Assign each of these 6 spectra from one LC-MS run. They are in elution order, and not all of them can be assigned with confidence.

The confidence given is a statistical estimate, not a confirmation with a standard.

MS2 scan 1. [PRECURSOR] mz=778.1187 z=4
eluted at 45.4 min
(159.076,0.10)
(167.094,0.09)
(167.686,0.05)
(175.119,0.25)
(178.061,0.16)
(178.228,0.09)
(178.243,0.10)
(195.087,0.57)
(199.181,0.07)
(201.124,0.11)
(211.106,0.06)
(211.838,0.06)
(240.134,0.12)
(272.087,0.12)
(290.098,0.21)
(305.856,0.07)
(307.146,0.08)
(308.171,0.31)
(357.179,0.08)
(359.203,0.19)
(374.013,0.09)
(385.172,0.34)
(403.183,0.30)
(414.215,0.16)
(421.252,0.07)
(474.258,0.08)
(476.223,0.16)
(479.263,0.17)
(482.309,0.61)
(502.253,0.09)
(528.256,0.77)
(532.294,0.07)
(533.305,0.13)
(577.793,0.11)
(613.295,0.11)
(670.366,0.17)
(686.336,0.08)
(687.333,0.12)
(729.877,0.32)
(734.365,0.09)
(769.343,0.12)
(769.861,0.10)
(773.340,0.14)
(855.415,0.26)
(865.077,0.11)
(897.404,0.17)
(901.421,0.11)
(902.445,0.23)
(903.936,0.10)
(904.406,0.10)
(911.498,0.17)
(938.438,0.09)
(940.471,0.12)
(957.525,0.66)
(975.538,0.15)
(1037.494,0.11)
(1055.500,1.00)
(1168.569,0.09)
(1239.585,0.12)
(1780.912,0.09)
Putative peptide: GHLLLDSDERPS[+79.9663]PEEEEGKQIHTGSLR - 65% or GHLLLDS[+79.9663]DERPSPEEEEGKQIHTGSLR - 20%
Same sequence; the site is what is uncertain.
Marked peaks, taking the likeliest candidate: 167.094 = a2; 175.119 = y1; 195.087 = b2; 308.171 = b3; 421.252 = b4; 533.305 = y5; 670.366 = y6; 855.415 = y15++; 911.498 = y8; 1239.585 = y22-H3PO4++

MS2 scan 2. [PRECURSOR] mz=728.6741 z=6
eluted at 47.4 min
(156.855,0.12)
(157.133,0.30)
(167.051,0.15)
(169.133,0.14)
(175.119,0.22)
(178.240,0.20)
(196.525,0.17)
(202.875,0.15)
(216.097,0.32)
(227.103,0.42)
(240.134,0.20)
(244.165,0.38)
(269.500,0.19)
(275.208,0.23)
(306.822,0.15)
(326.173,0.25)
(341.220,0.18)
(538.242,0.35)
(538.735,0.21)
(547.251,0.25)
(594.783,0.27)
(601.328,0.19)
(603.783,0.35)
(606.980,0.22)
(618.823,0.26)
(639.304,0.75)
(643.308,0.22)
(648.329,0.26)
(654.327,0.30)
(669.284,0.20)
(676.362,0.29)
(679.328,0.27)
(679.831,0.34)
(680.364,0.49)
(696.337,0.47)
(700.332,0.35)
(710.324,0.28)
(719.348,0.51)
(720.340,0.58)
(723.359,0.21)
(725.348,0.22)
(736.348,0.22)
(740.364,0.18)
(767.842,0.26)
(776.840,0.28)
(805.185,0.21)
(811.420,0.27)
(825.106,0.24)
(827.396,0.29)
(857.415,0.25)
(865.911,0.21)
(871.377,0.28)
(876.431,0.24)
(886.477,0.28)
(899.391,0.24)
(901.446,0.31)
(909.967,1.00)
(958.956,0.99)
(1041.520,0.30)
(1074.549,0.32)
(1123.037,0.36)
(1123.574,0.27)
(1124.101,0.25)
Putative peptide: QRPHESPC[+57.0215]TLAC[+57.0215]DTSGPEVSQIPC[+57.0215]RPQPQS[+79.9663]PLGSQEKK - 85% or something else - 15%
Marked peaks: 275.208 = y2; 326.173 = int(PEV); 538.242 = b9-H2O++; 538.735 = b9-NH3++; 547.251 = b9++; 594.783 = b10-H2O++; 601.328 = y5-H2O; 603.783 = b10++; 639.304 = b11++; 648.329 = b5; 676.362 = y6; 710.324 = b12-H2O++; 767.842 = b13-H2O++; 776.840 = b13++; 857.415 = y22+++; 876.431 = y23+++; 899.391 = b16++; 909.967 = y16-H3PO4++; 958.956 = y16++; 1123.037 = y19++; 1123.574 = y20-H3PO4++

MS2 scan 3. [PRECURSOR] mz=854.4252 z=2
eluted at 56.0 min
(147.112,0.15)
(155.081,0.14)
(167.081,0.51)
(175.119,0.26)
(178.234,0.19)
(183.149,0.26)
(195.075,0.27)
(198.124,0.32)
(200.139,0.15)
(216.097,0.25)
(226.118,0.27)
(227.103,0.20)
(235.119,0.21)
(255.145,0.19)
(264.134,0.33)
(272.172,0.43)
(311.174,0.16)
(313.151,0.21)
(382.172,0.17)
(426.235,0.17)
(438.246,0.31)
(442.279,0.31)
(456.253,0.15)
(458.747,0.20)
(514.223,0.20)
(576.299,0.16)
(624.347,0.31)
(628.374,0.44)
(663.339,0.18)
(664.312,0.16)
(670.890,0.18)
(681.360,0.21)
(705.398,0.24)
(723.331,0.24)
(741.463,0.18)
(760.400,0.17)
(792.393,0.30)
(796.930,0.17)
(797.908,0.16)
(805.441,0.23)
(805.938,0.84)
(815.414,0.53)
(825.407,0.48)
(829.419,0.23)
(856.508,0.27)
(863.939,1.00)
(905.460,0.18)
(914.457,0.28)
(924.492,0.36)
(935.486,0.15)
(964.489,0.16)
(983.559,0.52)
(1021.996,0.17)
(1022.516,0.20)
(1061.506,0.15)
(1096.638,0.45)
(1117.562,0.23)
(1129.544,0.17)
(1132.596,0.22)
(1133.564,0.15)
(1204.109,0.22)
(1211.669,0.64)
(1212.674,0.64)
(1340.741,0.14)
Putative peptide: S[+79.9663]NSKDIQNLSVGLPR - 90% or SNS[+79.9663]KDIQNLSVGLPR - 10%
Same sequence; the site is what is uncertain.
Marked peaks, taking the likeliest candidate: 175.119 = y1; 255.145 = y2-NH3; 272.172 = y2; 442.279 = y4; 514.223 = b5-H3PO4; 628.374 = y6; 705.398 = y13-NH3++; 741.463 = y7; 805.441 = prec-H3PO4++; 983.559 = y9; 1096.638 = y10; 1211.669 = y11; 1212.674 = y11 13C

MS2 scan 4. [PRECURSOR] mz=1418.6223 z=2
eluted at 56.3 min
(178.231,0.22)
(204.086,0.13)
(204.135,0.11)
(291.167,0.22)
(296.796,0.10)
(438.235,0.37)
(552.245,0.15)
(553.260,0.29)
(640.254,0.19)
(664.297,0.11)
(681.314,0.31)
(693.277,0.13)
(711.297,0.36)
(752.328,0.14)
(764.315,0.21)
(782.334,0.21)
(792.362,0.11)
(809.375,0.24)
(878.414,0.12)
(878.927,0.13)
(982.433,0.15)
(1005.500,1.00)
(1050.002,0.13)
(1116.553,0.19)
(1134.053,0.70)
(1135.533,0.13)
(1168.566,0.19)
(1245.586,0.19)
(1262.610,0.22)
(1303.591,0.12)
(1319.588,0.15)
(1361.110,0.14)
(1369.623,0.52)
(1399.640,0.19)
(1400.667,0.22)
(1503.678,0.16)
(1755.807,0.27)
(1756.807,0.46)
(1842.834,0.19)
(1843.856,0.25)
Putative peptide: unidentified

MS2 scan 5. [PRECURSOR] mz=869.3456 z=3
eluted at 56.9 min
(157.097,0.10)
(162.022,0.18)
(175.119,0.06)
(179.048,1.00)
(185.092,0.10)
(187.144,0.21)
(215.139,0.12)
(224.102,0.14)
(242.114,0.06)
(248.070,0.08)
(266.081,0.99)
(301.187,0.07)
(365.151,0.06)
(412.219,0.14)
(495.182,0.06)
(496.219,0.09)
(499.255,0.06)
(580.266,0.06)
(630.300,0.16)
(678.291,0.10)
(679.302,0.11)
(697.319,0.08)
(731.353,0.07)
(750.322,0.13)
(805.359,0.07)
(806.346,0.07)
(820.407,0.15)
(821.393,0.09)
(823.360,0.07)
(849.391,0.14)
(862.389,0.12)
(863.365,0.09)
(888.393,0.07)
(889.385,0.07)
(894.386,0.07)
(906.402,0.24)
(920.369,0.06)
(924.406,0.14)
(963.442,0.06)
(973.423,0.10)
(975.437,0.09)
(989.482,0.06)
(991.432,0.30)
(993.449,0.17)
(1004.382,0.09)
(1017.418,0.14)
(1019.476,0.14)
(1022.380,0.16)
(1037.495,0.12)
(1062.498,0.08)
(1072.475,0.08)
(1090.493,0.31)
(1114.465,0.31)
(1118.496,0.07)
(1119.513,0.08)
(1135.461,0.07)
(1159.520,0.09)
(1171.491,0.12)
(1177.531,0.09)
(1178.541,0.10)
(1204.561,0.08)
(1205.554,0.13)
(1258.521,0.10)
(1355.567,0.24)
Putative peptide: TLS[+79.9663]QSS[+79.9663]ESGTLPSGPPGHTMEVSC[+57.0215] - 20% or TLS[+79.9663]QSSES[+79.9663]GTLPSGPPGHTMEVSC[+57.0215] - 20% or TLS[+79.9663]QSSESGT[+79.9663]LPSGPPGHTMEVSC[+57.0215] - 15% or TLSQSSES[+79.9663]GT[+79.9663]LPSGPPGHTMEVSC[+57.0215] - 10% or something else - 35%
Same sequence; the site is what is uncertain.
Marked peaks, taking the likeliest candidate: 157.097 = int(PS-CO); 179.048 = y1; 185.092 = int(PS); 187.144 = a2; 215.139 = b2; 224.102 = int(PSG-H2O); 242.114 = int(PSG); 248.070 = y2-H2O; 266.081 = y2; 365.151 = y3; 412.219 = b4-H3PO4; 499.255 = b5-H3PO4; 678.291 = y13++; 920.369 = y8; 1017.418 = y9; 1072.475 = b21-H3PO4++; 1114.465 = y10; 1171.491 = y11; 1258.521 = y12; 1355.567 = y13

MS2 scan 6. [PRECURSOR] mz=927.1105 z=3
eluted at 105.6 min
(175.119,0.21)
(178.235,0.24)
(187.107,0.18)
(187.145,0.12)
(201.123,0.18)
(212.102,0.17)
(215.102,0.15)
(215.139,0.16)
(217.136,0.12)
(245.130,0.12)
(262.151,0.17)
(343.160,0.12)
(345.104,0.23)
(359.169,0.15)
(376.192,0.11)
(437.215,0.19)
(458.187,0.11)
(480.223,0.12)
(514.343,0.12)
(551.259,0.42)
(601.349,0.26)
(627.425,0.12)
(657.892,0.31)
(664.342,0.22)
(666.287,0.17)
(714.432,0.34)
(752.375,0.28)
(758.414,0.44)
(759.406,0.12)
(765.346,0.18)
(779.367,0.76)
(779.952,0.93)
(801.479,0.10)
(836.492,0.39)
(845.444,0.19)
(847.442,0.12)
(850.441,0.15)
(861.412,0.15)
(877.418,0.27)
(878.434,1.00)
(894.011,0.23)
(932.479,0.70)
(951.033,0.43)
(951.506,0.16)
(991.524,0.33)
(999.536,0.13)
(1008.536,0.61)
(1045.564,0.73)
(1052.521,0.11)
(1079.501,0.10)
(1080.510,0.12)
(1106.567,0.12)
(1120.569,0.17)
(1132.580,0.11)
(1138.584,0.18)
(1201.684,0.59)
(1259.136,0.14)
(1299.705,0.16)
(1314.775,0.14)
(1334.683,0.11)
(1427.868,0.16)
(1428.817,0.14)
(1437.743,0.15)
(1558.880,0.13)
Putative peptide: GS[+79.9663]FAPGGASRGHVIPRGGMQAGFGGQSR - 25% or TIQQT[+79.9663]LILANVLEAC[+57.0215]EHMTTEQR - 5% or something else - 70%
Another sequence also explains some of the peaks.
Marked peaks, taking the likeliest candidate: 175.119 = y1; 262.151 = y2; 779.367 = y8; 1120.569 = y23++

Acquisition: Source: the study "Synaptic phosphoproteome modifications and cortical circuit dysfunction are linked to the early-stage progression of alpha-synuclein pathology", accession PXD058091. Sampled organism(s): Mus musculus. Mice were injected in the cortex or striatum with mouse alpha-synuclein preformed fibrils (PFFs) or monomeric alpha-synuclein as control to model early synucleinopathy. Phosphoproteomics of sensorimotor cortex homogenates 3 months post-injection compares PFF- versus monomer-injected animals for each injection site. The sample: strain: C57; material: sensorimotor cortex homogenate; treatment: alpha-synuclein preformed fibrils; time: 3 months post-injection; extract: phosphopeptide enrichment (PolyMAC). Proteolysis was carried out with trypsin. Instrument: Orbitrap Fusion Lumos; fragmentation: HCD.